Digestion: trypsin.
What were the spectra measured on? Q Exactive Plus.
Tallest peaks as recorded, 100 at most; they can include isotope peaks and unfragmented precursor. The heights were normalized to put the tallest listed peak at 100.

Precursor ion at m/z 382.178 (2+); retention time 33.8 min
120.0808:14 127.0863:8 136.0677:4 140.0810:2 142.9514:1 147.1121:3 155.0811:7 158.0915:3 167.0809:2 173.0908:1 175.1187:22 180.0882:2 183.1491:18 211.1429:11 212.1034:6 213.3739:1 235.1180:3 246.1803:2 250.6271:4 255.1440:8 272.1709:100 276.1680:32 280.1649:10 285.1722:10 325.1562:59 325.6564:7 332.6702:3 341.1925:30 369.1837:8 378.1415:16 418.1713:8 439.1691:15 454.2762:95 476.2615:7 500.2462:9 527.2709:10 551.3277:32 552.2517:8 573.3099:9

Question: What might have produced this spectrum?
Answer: GGPLS(+79.97)PR
Confidence: near certain, 99%

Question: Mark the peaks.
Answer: 272.1709 -> y2, 454.2762 -> y4-98, 325.1562 -> y5(2+), 276.1680 -> y5-98(2+), 551.3277 -> y5-98, 341.1925 -> y3-98, 175.1187 -> y1, 183.1491 -> PL-28 internal, 378.1415 -> PLS(+79.97) internal, 439.1691 -> y3, 211.1429 -> PL internal, 127.0863 -> GP-28 internal, 552.2517 -> y4, 255.1440 -> y2-17, 325.6564 -> y5(2+) M+1, 155.0811 -> GP internal, 212.1034 -> b3, 158.0915 -> y1-17

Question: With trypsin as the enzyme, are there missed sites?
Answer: Zero missed sites.

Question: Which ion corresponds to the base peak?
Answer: m/z 272.1709 corresponds to y2, i.e. the last 2 residues (PR), charge 1+.

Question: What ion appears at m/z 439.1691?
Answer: Identity of m/z 439.1691: y3 - the last 3 residues (SPR), charge 1+.

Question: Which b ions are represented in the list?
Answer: b3.